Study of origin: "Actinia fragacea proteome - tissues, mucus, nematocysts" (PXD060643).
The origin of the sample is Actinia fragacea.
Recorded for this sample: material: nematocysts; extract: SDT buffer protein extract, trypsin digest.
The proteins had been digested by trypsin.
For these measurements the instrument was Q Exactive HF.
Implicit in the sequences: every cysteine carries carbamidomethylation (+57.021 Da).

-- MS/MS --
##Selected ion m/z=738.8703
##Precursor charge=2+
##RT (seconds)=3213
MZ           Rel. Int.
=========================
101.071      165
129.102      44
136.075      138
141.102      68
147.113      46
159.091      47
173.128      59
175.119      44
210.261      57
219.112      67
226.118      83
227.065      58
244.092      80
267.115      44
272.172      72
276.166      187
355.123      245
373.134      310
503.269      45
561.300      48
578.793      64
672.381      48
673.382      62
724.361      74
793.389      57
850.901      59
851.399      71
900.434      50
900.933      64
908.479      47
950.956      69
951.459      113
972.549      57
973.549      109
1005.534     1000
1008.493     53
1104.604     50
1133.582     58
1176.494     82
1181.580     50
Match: EDQVPALYGIDTR
Certainty: very high, 99%
Modified residues: none | Chemical formula: C64H101N17O23 | Precursor mass error: +0.3 ppm | Intensity explained: 60% | Bonds covered: 7 of 12 | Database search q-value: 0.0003 | Protein: Carbamoyl-phosphate synthase [ammonia], mitochondrial-like (LOC116298025, A0A6P8I0U7) | Protein positions: 163-175 | Stretches of unproven order: E1-Q3, A6-L7, G9-D11
Fragment assignments: [(175.119, "y1"), (276.166, "y2"), (561.300, "y5"), (724.361, "y6"), (908.479, "y8"), (1005.534, "y9"), (503.269, "y9(2+)"), (1104.604, "y10"), (373.134, "b3"), (227.065, "b2-H2O"), (355.123, "b3-H2O"), (244.092, "DQ internal"), (101.071, "immonium Q"), (136.075, "immonium Y")]